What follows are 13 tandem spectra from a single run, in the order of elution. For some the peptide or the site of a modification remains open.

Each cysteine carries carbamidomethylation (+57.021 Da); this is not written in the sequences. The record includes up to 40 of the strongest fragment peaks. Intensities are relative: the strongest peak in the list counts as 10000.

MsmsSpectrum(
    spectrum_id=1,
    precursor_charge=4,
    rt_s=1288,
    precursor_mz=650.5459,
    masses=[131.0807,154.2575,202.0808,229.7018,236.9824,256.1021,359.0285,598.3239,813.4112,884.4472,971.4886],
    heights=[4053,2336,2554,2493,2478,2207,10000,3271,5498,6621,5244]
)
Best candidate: ASNTST[+79.9663]PTKGNTETSASASQTNHVK (prob. 20%) / AS[+79.9663]NTSTPTKGNTETSASASQTNHVK (prob. 10%) / ASNTS[+79.9663]TPTKGNTETSASASQTNHVK (prob. 10%) / ASNTSTPTKGNT[+79.9663]ETSASASQTNHVK (prob. 5%) / another sequence or form (prob. 55%)
Interpreted peaks (best match):
884.4472: y(8)
813.4112: y(7)
971.4886: y(9)
131.0807: a(2)
598.3239: y(5)
202.0808: int SN

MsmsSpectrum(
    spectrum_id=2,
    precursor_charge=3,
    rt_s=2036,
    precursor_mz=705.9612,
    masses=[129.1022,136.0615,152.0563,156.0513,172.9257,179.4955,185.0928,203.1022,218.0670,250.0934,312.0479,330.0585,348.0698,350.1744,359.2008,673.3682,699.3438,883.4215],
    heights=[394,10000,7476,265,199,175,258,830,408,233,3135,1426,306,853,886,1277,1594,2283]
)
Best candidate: TEM[+15.9949]DKSPFNS[+79.9663]PSPQDSPR (prob. 30%) / TEM[+15.9949]DKS[+79.9663]PFNSPSPQDSPR (prob. 25%) / another sequence or form (prob. 45%)
Interpreted peaks (best match):
883.4215: y(8)
699.3438: y(6)
359.2008: y(3)
350.1744: y(6)^2
203.1022: a(2)

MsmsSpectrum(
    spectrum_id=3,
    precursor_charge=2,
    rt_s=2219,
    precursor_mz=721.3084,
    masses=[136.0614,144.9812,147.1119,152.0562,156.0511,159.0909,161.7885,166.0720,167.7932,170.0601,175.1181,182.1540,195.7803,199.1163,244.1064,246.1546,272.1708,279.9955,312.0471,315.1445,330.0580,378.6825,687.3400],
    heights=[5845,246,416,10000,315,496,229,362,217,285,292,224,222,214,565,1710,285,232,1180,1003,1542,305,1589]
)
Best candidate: WGAATTS[+79.9663]PAASDAR (prob. 80%) / WGAAT[+79.9663]TSPAASDAR (prob. 5%) / another sequence or form (prob. 15%)
Interpreted peaks (best match):
246.1546: y(2)
687.3400: y(7)
315.1445: b(3)
244.1064: b(2)
159.0909: immonium W
378.6825: y(8)-98^2
175.1181: y(1)

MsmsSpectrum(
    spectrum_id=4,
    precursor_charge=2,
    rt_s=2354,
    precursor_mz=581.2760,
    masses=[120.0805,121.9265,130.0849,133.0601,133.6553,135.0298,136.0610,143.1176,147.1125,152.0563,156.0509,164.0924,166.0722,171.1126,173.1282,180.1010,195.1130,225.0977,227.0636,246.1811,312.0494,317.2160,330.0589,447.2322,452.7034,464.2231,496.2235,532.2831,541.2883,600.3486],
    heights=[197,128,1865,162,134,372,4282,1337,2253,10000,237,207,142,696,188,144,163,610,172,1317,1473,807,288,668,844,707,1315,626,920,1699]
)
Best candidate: GLSHS[+79.9663]PWAVK (prob. 90%) / GLS[+79.9663]HSPWAVK (prob. 10%)
Interpreted peaks (best match):
147.1125: y(1)
130.0849: y(1)-17
600.3486: y(5)
143.1176: a(2)
246.1811: y(2)
496.2235: y(8)^2
452.7034: y(7)^2
317.2160: y(3)
464.2231: b(5)-98
171.1126: b(2)
447.2322: y(8)-98^2
532.2831: precursor-98^2
225.0977: int SH

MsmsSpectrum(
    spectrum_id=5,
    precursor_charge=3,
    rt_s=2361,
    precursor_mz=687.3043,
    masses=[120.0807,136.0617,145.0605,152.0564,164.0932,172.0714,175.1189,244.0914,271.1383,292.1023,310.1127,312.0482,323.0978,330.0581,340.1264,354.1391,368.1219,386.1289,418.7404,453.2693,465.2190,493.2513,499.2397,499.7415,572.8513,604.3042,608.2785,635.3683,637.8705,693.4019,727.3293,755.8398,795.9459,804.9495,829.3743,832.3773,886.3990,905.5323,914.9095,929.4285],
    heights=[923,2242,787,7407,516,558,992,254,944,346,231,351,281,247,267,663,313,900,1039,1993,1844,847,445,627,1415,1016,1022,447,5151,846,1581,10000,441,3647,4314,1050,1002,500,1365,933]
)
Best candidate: GST[+79.9663]HRIPWSLAS[+79.9663]HGHTR (prob. 25%) / GSTHRIPWS[+79.9663]LAS[+79.9663]HGHTR (prob. 20%) / GST[+79.9663]HRIPWSLASHGHT[+79.9663]R (prob. 10%) / GS[+79.9663]THRIPWSLAS[+79.9663]HGHTR (prob. 10%) / another sequence or form (prob. 35%)
Interpreted peaks (best match):
829.3743: b(7)
608.2785: b(10)^2
175.1189: y(1)
145.0605: b(2)

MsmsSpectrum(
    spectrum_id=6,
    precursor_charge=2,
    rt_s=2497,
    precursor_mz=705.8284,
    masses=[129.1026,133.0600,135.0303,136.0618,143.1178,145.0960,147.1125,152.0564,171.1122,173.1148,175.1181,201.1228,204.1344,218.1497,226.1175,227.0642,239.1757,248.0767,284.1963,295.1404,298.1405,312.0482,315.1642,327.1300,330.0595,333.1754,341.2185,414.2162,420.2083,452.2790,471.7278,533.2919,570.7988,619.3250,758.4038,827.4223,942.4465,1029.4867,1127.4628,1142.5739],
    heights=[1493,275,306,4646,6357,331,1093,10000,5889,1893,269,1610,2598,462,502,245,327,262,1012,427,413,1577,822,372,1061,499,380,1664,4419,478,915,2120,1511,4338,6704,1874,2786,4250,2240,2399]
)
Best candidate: AVLSDS[+79.9663]PQLSEGK (prob. 99%)
Interpreted peaks:
758.4038: y(7)
143.1178: a(2)
171.1122: b(2)
420.2083: y(4)
1029.4867: y(10)-98
942.4465: y(9)-98
204.1344: y(2)
1142.5739: y(11)-98
1127.4628: y(10)
533.2919: y(5)
827.4223: y(8)-98
414.2162: y(8)-98^2
201.1228: int LS
129.1026: y(1)-18
147.1125: y(1)
284.1963: b(3)
471.7278: y(9)-98^2
315.1642: y(3)-18
226.1175: int PQ
333.1754: y(3)

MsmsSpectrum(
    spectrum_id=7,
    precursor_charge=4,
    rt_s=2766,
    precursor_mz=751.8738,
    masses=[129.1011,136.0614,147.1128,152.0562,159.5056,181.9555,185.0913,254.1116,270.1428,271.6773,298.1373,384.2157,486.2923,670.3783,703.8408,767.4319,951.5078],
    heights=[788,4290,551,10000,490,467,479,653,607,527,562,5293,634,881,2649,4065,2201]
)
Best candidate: DSISAVSSEKVSPSKSPSLS[+79.9663]PSPPSPLEK (prob. 20%) / DSISAVSSEKVS[+79.9663]PSKSPSLSPSPPSPLEK (prob. 10%) / DSISAVSSEKVSPSKS[+79.9663]PSLSPSPPSPLEK (prob. 10%) / another sequence or form (prob. 60%)
Interpreted peaks (best match):
384.2157: y(7)^2
767.4319: y(7)
951.5078: y(9)
670.3783: y(6)
129.1011: y(1)-18
486.2923: y(4)
298.1373: b(3)-18
147.1128: y(1)
185.0913: int SP

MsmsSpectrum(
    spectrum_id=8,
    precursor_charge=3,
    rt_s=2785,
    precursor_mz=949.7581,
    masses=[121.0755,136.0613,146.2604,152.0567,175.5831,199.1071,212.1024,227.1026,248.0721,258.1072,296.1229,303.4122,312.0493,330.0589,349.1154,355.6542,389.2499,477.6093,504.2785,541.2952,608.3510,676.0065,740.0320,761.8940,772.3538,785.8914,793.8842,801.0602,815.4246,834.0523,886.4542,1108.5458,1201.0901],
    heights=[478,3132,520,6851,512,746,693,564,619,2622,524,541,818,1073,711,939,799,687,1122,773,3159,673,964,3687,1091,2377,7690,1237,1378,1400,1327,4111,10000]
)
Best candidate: SCTPS[+79.9663]PDQISHRASLEDAPVDDLTR (prob. 60%) / SCTPSPDQISHRAS[+79.9663]LEDAPVDDLTR (prob. 15%) / SCTPSPDQIS[+79.9663]HRASLEDAPVDDLTR (prob. 15%)
Interpreted peaks (best match):
1201.0901: y(22)-98^2
815.4246: y(7)
886.4542: y(8)
504.2785: y(4)
389.2499: y(3)
349.1154: b(3)
248.0721: b(2)

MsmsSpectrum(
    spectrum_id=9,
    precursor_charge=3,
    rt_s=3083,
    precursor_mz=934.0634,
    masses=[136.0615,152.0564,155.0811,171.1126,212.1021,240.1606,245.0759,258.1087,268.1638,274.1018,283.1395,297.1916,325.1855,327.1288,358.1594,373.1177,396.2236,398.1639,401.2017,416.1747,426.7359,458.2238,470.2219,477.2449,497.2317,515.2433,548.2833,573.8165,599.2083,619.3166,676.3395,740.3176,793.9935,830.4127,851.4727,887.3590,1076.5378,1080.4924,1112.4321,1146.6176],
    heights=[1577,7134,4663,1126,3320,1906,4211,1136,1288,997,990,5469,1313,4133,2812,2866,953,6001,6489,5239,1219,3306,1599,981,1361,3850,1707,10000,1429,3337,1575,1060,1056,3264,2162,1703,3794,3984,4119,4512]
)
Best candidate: VSADAAPDCPETSNQT[+79.9663]PPGPGAAAGPGID (prob. 45%) / VSADAAPDCPETS[+79.9663]NQTPPGPGAAAGPGID (prob. 10%) / VSADAAPDCPET[+79.9663]SNQTPPGPGAAAGPGID (prob. 5%) / another sequence or form (prob. 40%)
Interpreted peaks (best match):
401.2017: y(4)
515.2433: b(6)
1076.5378: y(13)
458.2238: y(5)
887.3590: b(9)
497.2317: b(6)-18

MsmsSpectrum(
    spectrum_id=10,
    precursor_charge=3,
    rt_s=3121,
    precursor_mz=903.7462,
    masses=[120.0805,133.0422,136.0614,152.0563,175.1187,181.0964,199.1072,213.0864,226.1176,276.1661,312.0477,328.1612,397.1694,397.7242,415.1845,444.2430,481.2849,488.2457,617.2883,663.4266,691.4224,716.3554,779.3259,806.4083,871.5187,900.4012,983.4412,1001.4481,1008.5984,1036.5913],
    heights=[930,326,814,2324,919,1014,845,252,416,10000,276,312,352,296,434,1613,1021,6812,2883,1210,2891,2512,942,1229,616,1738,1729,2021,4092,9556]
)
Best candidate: LGPGRPLPTFPTSECTS[+79.9663]DVEPDTR (prob. 80%) / LGPGRPLPTFPTSECT[+79.9663]SDVEPDTR (prob. 5%) / another sequence or form (prob. 15%)
Interpreted peaks (best match):
276.1661: y(2)
1036.5913: b(10)
488.2457: y(4)
1008.5984: a(10)
691.4224: b(7)
617.2883: y(5)
716.3554: y(6)
1001.4481: y(9)-98
900.4012: y(8)-98
663.4266: a(7)
481.2849: b(5)
181.0964: int PT-18
120.0805: immonium F
175.1187: y(1)
199.1072: int PT
871.5187: b(9)-18
415.1845: int PTSE
133.0422: immonium C(cam)
213.0864: int PD

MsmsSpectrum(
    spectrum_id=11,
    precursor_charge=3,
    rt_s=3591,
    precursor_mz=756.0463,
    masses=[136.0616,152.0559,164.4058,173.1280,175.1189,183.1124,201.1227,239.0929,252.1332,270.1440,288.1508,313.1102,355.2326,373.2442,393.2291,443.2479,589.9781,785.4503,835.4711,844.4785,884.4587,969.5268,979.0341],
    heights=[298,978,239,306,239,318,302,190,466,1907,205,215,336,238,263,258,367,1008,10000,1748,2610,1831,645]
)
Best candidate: ISSLPVS[+79.9663]RPIS[+79.9663]PSPSAILER (prob. 50%) / ISS[+79.9663]LPVSRPIS[+79.9663]PSPSAILER (prob. 15%) / ISSLPVSRPIS[+79.9663]PS[+79.9663]PSAILER (prob. 15%) / another sequence or form (prob. 20%)
Interpreted peaks (best match):
884.4587: y(16)-98^2
270.1440: b(3)-18
969.5268: y(9)
785.4503: y(7)
183.1124: b(2)-18
173.1280: a(2)
201.1227: b(2)
393.2291: y(7)^2
175.1189: y(1)
288.1508: b(3)

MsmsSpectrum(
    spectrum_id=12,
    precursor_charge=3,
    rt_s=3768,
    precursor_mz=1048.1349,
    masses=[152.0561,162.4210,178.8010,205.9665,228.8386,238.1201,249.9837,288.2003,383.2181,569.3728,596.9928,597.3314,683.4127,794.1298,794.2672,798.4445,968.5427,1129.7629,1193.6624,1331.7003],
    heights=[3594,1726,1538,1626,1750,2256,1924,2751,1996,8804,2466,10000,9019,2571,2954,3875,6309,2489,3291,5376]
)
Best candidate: [-17.0265]-QPPGTQQSHSS[+79.9663]PGEITSS[+79.9663]PQGLDNPALLR (prob. 15%) / [-17.0265]-QPPGTQQSHS[+79.9663]S[+79.9663]PGEITSSPQGLDNPALLR (prob. 5%) / [-17.0265]-QPPGTQQS[+79.9663]HSS[+79.9663]PGEITSSPQGLDNPALLR (prob. 5%) / another sequence or form (prob. 75%)
Interpreted peaks (best match):
597.3314: y(11)^2
683.4127: y(6)
569.3728: y(5)
968.5427: y(9)
798.4445: y(7)
1193.6624: y(11)
288.2003: y(2)

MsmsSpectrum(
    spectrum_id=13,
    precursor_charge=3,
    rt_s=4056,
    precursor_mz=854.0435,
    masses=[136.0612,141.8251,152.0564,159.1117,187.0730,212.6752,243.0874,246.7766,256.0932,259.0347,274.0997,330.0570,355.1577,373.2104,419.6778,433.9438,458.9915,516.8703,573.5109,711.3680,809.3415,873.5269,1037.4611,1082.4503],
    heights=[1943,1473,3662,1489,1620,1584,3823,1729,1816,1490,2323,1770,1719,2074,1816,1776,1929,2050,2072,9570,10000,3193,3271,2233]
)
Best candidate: DASVFQDESNMSVLDIPSAT[+79.9663]PEK (prob. 50%) / DASVFQDESNMSVLDIPS[+79.9663]ATPEK (prob. 10%) / another sequence or form (prob. 40%)
Interpreted peaks (best match):
809.3415: y(7)
711.3680: y(7)-98
1037.4611: y(9)
274.0997: b(3)
373.2104: y(3)
256.0932: b(3)-18
355.1577: b(4)-18
187.0730: b(2)

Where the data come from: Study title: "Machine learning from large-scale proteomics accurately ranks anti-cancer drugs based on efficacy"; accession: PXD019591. The sample under study is from Homo sapiens. Experimental condition: material: cancer cell line. Protease used: trypsin. Spectrometer: Q Exactive Plus.